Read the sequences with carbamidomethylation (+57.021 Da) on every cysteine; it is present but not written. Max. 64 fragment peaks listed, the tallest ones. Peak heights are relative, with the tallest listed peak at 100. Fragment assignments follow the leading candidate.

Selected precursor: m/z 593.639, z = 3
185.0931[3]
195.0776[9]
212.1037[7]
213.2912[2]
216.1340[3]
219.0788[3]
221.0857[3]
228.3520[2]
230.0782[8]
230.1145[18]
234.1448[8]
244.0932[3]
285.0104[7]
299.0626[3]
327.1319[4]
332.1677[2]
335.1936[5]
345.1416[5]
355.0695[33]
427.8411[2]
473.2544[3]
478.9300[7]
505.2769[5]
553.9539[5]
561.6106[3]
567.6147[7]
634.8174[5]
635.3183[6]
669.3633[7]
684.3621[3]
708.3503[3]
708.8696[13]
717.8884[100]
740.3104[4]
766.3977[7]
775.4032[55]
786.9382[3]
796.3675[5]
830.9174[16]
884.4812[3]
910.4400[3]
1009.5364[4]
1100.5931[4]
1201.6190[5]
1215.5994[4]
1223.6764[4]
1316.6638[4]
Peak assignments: 234.1448 [y2] | 335.1936 [y3] | 1009.5364 [y9] | 505.2769 [y9^2+] | 1223.6764 [y11] | 669.3633 [y12^2+] | 717.8884 [y13^2+] | 478.9300 [y13^3+] | 775.4032 [y14^2+] | 230.1145 [b2] | 345.1416 [b3] | 216.1340 [y2-H2O] | 766.3977 [y14-H2O^2+] | 830.9174 [y15-NH3^2+] | 212.1037 [b2-H2O] | 327.1319 [b3-H2O] | 244.0932 [internal QD]
Proposed peptide: TQDPNTIFRGNSLTSK [0.90]
Molecular formula: C75H123N23O27; Bond coverage: 7 of 15; Organism: Mus musculus; Precursor neutral mass: 1777.895 Da; Stretches of unproven order: T1-Q2, T6-I7, F8-L13, S15-K16

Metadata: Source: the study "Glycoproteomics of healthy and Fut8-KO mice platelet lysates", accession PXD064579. The sample was obtained from Mus musculus. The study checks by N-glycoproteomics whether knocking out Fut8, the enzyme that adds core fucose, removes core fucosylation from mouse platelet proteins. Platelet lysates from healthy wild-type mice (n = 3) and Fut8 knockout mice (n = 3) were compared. Digestion was done with trypsin. Tandem mass spectra were obtained on Orbitrap Exploris 480 by means of HCD fragmentation.